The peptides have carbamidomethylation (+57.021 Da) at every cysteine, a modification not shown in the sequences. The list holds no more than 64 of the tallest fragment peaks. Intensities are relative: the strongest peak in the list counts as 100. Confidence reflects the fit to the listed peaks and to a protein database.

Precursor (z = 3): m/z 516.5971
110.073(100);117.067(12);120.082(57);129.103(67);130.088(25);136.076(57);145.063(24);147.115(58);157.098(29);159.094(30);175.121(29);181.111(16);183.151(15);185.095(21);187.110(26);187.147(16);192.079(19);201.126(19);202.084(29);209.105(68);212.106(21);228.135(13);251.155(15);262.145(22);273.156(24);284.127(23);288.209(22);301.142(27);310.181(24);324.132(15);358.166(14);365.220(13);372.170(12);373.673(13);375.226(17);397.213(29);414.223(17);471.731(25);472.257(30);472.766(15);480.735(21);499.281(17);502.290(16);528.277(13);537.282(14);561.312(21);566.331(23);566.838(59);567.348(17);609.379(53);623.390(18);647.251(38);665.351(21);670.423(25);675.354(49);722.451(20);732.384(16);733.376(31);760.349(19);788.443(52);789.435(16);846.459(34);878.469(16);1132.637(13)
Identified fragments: 129.103 = y1-H2O, 147.115 = y1, 788.443 = y6, 675.354 = y5, 647.251 = b5, 159.094 = W immonium, 130.088 = y1-NH3, 262.145 = y2, 561.312 = y4, 760.349 = b6, 375.226 = y3, 324.132 = b5 2+
Proposed sequence: DKCNEIINWLDK
Estimated probability: 0.99
Formula: C67H106N18O22S
Calculated monoisotopic mass: 1546.7450 Da
Error: +15.8 ppm
Share of listed intensity explained: 24%
Bonds covered: 7 of 11
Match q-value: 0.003
Protein: Heat shock cognate 71 kDa protein (HSPA8, P11142)
Protein positions: 572-583
Taxon: Homo sapiens
Measured neutral mass: 1546.769 Da
Cleavage: one end was not made by the enzyme

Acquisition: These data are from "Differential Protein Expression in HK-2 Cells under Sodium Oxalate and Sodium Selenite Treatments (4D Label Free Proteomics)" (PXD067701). The sample comes from Homo sapiens. Human proximal tubular HK-2 cells were exposed to sodium oxalate (with sodium selenite also studied) to investigate oxalate-induced injury and ferroptosis by label-free proteomics. These runs hold untreated HK-2 cells and sodium oxalate-treated cells, three replicates each. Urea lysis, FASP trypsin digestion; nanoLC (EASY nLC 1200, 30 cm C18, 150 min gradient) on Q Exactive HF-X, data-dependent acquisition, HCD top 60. Digestion was done with trypsin. Frag. method: HCD.